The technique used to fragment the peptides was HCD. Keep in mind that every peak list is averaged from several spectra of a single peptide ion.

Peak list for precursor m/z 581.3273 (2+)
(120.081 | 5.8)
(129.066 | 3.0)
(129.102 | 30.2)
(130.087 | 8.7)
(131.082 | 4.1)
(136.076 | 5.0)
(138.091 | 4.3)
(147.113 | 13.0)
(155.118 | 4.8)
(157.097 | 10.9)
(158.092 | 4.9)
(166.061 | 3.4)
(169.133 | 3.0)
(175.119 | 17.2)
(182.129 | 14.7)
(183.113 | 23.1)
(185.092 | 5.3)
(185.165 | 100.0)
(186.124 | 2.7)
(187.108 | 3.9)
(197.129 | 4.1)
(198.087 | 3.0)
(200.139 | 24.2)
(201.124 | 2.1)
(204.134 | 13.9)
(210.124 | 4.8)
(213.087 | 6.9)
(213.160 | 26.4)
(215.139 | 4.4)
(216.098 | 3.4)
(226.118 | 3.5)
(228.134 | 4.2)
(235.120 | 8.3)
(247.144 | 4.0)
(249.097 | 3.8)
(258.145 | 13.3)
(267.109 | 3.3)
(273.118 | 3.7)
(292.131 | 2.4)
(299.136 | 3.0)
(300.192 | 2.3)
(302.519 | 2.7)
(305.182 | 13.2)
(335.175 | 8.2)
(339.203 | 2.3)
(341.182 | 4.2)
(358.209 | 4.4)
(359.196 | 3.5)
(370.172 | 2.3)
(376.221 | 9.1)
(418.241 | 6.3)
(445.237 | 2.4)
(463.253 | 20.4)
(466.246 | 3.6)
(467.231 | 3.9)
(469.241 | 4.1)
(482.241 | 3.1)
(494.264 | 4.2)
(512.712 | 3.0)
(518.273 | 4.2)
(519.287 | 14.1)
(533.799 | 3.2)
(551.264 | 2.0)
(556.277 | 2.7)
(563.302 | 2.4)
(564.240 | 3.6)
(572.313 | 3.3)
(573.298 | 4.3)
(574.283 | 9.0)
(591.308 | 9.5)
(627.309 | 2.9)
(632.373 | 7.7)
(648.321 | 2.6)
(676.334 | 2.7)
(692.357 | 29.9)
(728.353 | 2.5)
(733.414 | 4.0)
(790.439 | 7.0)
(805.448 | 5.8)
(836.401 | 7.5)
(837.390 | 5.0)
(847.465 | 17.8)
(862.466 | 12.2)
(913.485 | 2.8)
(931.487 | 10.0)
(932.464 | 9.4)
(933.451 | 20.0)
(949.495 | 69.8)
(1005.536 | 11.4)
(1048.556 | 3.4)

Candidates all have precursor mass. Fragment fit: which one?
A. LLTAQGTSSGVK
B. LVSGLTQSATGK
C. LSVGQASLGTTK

The answer is LVSGLTQSATGK, option B. Totals of matched b and y ions: 2 for A, 13 for B and 7 for C.

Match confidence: high, 99%
Annotated peaks: 129.10 = y1-18; 130.09 = y1-17; 147.11 = y1; 185.17 = a2; 186.12 = y2-18; 187.11 = y2-17; 197.13 = internal LT-18; 198.09 = internal QS-18; 204.13 = y2; 213.16 = b2; 215.14 = internal LT; 216.10 = internal QS; 258.15 = internal SGL; 300.19 = b3; 305.18 = y3; 339.20 = b4-18; 358.21 = y4-18; 359.20 = y4-17; 376.22 = y4; 445.24 = y5-18; 463.25 = y5; 466.25 = y10-18^2; 573.30 = y6-18; 574.28 = y6-17; 591.31 = y6; 692.36 = y7; 805.45 = y8; 862.47 = y9; 931.49 = y10-18; 932.46 = y10-17; 949.50 = y10; 1048.56 = y11